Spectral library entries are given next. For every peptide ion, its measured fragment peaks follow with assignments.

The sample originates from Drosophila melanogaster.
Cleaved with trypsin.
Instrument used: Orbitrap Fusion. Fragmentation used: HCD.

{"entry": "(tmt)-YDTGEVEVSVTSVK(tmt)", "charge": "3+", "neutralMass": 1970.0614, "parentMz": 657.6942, "productMz": [120.081, 136.076, 159.113, 169.097, 171.076, 175.119, 176.160, 183.113, 186.153, 187.071, 187.108, 188.159, 201.123, 211.108, 229.118, 230.170, 248.180, 270.145, 273.212, 280.129, 288.155, 298.139, 315.259, 329.238, 343.254, 376.275, 386.260, 393.233, 398.189, 447.313, 447.723, 463.307, 473.328, 475.344, 489.359, 505.318, 508.260, 523.962, 549.287, 562.376, 591.370, 593.377, 604.386, 609.307, 617.863, 619.397, 645.413, 663.423, 666.329, 762.491, 767.377, 794.367, 795.372, 831.513, 849.524, 866.446, 894.440, 948.592, 995.487, 1005.472, 1023.482, 1122.550, 1191.572, 1209.583], "int": [3, 6, 7, 3, 2, 4, 2, 6, 2, 3, 5, 2, 6, 6, 9, 44, 10, 4, 3, 8, 3, 5, 2, 2, 3, 72, 2, 4, 3, 2, 4, 3, 3, 35, 2, 5, 10, 2, 2, 42, 2, 2, 2, 9, 2, 2, 3, 63, 14, 9, 11, 3, 100, 2, 17, 7, 48, 3, 7, 2, 58, 7, 17, 5], "ion": ["", "immonium Y", "VS-CO internal", "VS-H2O internal", "", "", "", "VT-H2O internal", "", "GE internal", "VS internal", "", "VT internal", "EV-H2O internal", "EV internal", "tag ion", "", "SVT-H2O internal", "", "", "SVT internal", "", "", "", "", "y1", "", "b1", "", "", "", "", "", "y2", "", "", "b2", "", "", "y3", "", "", "", "b3", "", "", "y4-H2O", "y4", "b4", "y5", "a5", "", "b5", "y6-H2O", "y6", "a6", "b6", "y7", "a7", "b7-H2O", "b7", "b8", "b9-H2O", "b9"]}
Match confidence: very high, 99%

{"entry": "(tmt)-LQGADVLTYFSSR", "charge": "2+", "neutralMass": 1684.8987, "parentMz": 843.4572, "productMz": [120.081, 136.076, 158.092, 175.119, 176.160, 186.153, 188.160, 230.170, 237.123, 245.124, 262.151, 265.118, 283.144, 315.259, 332.156, 343.254, 349.183, 355.125, 360.281, 372.151, 407.237, 426.198, 443.318, 454.193, 471.313, 479.225, 496.251, 505.298, 514.303, 528.334, 571.377, 599.372, 642.288, 659.315, 714.399, 760.363, 785.472, 813.468, 821.444, 834.452, 834.951, 873.447, 926.552, 954.505, 972.515, 983.568, 1009.589, 1027.599, 1070.516, 1087.542, 1158.579, 1172.651, 1190.662, 1215.601, 1325.649, 1326.637, 1343.660, 1456.745, 1510.762, 1511.761, 1513.770, 1527.781, 1528.781, 1530.788], "int": [8, 19, 9, 26, 4, 4, 7, 100, 5, 9, 7, 5, 4, 39, 10, 51, 8, 4, 4, 6, 5, 4, 8, 5, 29, 8, 9, 7, 6, 12, 7, 11, 4, 11, 83, 11, 4, 45, 5, 11, 13, 12, 26, 5, 60, 5, 20, 17, 3, 9, 5, 5, 5, 25, 7, 13, 19, 10, 5, 6, 5, 14, 31, 26], "ion": ["immonium F", "immonium Y", "y1-NH3", "y1", "", "", "", "tag ion", "TY-CO internal", "y2-NH3", "y2", "TY internal", "", "a1", "y3-NH3", "b1", "y3", "", "", "QGAD internal", "", "", "a2", "", "b2", "y4-NH3", "y4", "", "", "b3", "a4", "b4", "y5-NH3", "y5", "b5", "y6", "a6", "b6", "", "p-H2O 2+", "p-NH3 2+", "y7", "b7", "y8-H2O", "y8", "", "b8-H2O", "b8", "y9-NH3", "y9", "y10", "b9-H2O", "b9", "y11", "y12-H2O", "y12-NH3", "y12", "", "", "", "", "", "", ""]}
Match confidence: very high, 99%